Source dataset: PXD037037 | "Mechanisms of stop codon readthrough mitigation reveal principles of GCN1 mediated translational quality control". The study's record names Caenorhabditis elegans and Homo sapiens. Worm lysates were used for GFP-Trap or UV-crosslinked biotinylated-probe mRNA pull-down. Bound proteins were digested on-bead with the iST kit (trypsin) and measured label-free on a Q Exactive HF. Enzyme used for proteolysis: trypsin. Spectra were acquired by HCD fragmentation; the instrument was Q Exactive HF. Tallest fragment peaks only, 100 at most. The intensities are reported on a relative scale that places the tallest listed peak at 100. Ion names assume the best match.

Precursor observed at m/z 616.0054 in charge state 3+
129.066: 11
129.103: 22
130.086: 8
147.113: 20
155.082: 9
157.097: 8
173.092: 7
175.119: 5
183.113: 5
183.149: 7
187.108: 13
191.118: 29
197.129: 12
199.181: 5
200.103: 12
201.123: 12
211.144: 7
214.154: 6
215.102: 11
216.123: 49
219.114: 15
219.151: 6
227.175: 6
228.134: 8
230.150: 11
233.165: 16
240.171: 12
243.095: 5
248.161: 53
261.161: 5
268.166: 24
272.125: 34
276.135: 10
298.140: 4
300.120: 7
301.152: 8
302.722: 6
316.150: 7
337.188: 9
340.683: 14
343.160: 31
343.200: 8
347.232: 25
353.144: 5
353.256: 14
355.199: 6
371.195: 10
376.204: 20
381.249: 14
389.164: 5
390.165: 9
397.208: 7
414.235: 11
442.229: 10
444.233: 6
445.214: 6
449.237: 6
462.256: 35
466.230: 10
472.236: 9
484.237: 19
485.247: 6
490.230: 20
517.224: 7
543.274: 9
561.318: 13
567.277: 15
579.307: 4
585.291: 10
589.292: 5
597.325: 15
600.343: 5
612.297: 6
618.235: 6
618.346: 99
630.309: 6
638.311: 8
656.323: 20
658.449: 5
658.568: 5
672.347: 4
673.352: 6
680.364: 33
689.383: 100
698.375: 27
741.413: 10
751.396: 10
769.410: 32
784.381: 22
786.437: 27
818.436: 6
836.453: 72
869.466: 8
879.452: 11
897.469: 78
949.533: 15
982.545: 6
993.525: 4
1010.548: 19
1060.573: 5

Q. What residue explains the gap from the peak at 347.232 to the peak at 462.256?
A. Observed difference: 115.024. Matching residue: aspartate (D). Residue mass: 115.027.

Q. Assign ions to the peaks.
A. 147.113 [y1], 248.161 [y2], 347.232 [y3], 462.256 [y4], 618.346 [y6], 689.383 [y7], 836.453 [y8], 949.533 [y9], 818.436 [y16++], 211.144 [b2], 268.166 [b3], 381.249 [b4], 597.325 [b6], 698.375 [b7], 769.410 [b8], 897.469 [b9], 1010.548 [b10], 129.103 [y1-H2O], 130.086 [y1-NH3], 230.150 [y2-H2O], 1060.573 [y10-NH3], 680.364 [b7-H2O], 751.396 [b8-H2O], 879.452 [b9-H2O], 993.525 [b10-NH3], 183.149 [a2], 240.171 [a3], 353.256 [a4], 741.413 [a8], 129.066 [internal-AG], 155.082 [internal-PG], 157.097 [internal-GV], 173.092 [internal-TA], 183.113 [internal-IS-H2O], 187.108 [internal-VD-CO], 191.118 [internal-FA-CO], 200.103 [internal-AQ], 201.123 [internal-IS], 215.102 [internal-VD], 219.114 [internal-FA], 228.134 [internal-AGV], 233.165 [internal-IF-CO], 261.161 [internal-IF], 272.125 [internal-GVD], 276.135 [internal-FAG], 298.140 [internal-DVT-H2O], 301.152 [internal-TAQ], 316.150 [internal-DVT], 343.160 [internal-AGVD], 355.199 [internal-PGIS], 371.195 [internal-GVDV], 389.164 [internal-SETA], 414.235 [internal-TAQI], 484.237 [internal-PGISE], 585.291 [internal-PGISET]

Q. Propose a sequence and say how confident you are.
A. LPGISETAQIFAGVDVTK
Reliability: very strong, 99%